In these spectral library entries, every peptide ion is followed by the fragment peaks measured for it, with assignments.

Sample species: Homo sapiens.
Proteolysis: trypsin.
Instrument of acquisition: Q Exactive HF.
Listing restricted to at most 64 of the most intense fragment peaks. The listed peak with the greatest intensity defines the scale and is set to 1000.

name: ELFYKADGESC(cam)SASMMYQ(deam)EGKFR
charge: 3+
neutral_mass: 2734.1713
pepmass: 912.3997
masses: [201.123,204.087,204.134,210.025,213.159,215.138,235.143,243.133,263.139,274.091,302.499,322.188,334.177,366.140,372.188,390.202,457.250,458.266,464.732,507.302,628.346,636.343,639.290,692.359,692.860,707.383,765.385,806.422,811.889,883.523,884.511,928.448,934.397,957.419,1053.488,1059.490,1092.454,1161.465,1162.465,1190.545,1191.525,1277.562,1325.501,1326.493,1348.605,1435.630,1436.655,1489.561,1527.637,1560.605,1620.839]
heights: [73,1000,254,232,247,330,69,509,140,140,153,88,102,497,84,77,77,117,76,279,83,144,75,116,117,84,425,136,280,519,280,768,327,90,135,746,113,90,209,428,124,672,209,344,274,121,106,93,102,101,137]
ion: [null,null,null,null,null,"a2",null,"b2",null,null,null,"y2",null,null,"b3-H2O","b3",null,null,"y7^2+","y4",null,"y5","y10^2+",null,null,null,"y6",null,null,null,null,"y7",null,null,"b9","y8",null,null,null,"y9",null,"y10",null,null,"y11","y12",null,null,"b14-H2O",null,null]
Assignment confidence: confident

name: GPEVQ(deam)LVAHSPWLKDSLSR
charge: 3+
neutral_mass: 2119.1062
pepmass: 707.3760
masses: [147.113,155.081,159.092,175.119,178.054,201.125,215.141,227.104,228.171,229.120,243.134,255.105,256.132,272.174,284.124,319.172,343.201,355.198,383.192,434.195,462.267,497.053,551.311,562.293,576.311,577.294,594.827,602.302,637.334,646.329,654.340,663.357,675.379,676.370,688.375,691.052,698.869,701.375,705.392,711.882,748.406,748.906,773.401,774.451,804.944,818.479,825.939,860.470,862.459,863.464,869.467,889.472,890.492,919.004,919.502,974.529,983.527,988.546,1066.536,1101.607,1103.623,1151.606,1188.635,1189.654]
heights: [141,507,158,288,187,222,137,178,243,220,178,144,158,143,1000,333,147,338,318,259,461,169,231,346,159,356,199,207,155,235,142,300,346,271,150,250,390,194,381,317,410,411,194,246,514,198,381,192,142,143,772,395,202,374,572,172,268,237,146,889,192,342,435,204]
ion: [null,"b2","Imm-W","y1",null,"internal SL","internal Q(deam)L-CO","internal PE",null,"internal EV","internal Q(deam)L",null,"a3",null,"b3",null,null,"a4","b4",null,"y4",null,"y9^2+",null,null,"y5","y10^2+",null,null,null,"y11-H2O^2+","y11^2+",null,null,null,null,"y12^2+","parent-H2O^3+","y6",null,"y13^2+","y13^2+ 13C",null,null,"y14^2+","y7",null,"y15-H2O^2+",null,null,"y15^2+",null,null,"y16^2+","y16^2+ 13C","y17-H2O^2+","y17^2+",null,null,"y9",null,null,"y10",null]
Assignment confidence: confident

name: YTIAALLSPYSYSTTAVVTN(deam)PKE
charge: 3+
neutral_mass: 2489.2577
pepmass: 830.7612
masses: [173.128,175.086,181.097,201.123,218.150,226.155,233.128,244.166,247.107,265.118,330.144,348.152,360.190,373.208,452.286,474.197,488.233,502.267,520.276,561.297,589.282,615.349,633.359,660.368,688.352,702.382,712.362,723.373,728.432,746.444,762.410,787.418,788.432,789.410,815.470,832.446,833.453,858.455,859.444,860.442,890.478,947.496,958.517,959.504,962.456,1013.536,1029.531,1030.541,1033.531,1050.521,1060.548,1075.545,1076.537,1086.582,1129.600,1132.563,1144.625,1146.603,1147.579,1163.602,1230.666,1246.635,1328.680,1344.736]
heights: [141,115,108,124,106,428,91,126,119,112,94,127,164,1000,127,122,123,184,107,154,246,285,148,152,361,105,108,102,113,102,163,326,138,228,102,254,508,229,215,533,117,265,129,363,133,151,115,317,118,277,170,139,403,149,154,187,182,141,221,135,218,171,126,110]
ion: [null,null,null,null,null,null,null,null,"b2-H2O","b2","internal SPY-H2O","internal SPY","b3-H2O","y3",null,null,"y4","b5-H2O","b5",null,"y5","b6-H2O","b6",null,"y6",null,null,null,"b7-H2O","b7",null,"y7",null,null,"b8-H2O",null,null,"y8",null,null,null,null,null,"y9",null,null,null,null,null,null,"y10",null,null,null,null,null,null,null,"y11","b22-NH3^2+",null,null,null,null]
Assignment confidence: confident